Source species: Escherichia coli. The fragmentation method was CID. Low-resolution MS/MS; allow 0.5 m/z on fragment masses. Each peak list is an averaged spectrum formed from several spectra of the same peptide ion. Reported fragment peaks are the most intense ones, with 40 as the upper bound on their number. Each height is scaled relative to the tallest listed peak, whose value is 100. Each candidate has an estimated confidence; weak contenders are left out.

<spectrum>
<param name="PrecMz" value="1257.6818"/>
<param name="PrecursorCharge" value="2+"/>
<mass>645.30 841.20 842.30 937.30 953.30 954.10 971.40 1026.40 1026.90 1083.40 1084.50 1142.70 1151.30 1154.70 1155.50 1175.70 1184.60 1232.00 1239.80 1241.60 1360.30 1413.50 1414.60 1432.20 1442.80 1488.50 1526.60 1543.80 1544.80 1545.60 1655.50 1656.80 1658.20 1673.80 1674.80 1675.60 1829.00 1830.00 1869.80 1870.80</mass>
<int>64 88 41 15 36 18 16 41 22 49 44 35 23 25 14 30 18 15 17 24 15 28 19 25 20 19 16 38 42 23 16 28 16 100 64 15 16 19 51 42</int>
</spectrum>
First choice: NVPYIVATITSNSAGGQPVSLANLK - almost certain, 99%
PTMs: none | Chemical formula: C111H184N30O36 | Monoisotopic mass: 2513.3490 Da | Matched intensity: 70% | Bond coverage: 11 of 24 | Order not shown by the fragments: N1-V2, P3-V6, A7-T8, S11-N12, G16-Q17, P18-V19, S20-K25
Assigned peaks: b17 at 1673.80; y8 at 841.20; b17 isotope at 1674.80; y6 at 645.30; b19 at 1869.80; y11 at 1083.40; b19 isotope at 1870.80; y16 isotope at 1544.80; y8 isotope at 842.30; y10 at 1026.40; y16 at 1543.80; y17 at 1656.80; b14-H2O at 1413.50; y12 at 1154.70; y13 at 1241.60; y23++ at 1151.30; y15 at 1442.80; b15 at 1488.50; y19 isotope at 1830.00; y19 at 1829.00; y16-NH3 at 1526.60; b9 at 971.40; y12 isotope at 1155.50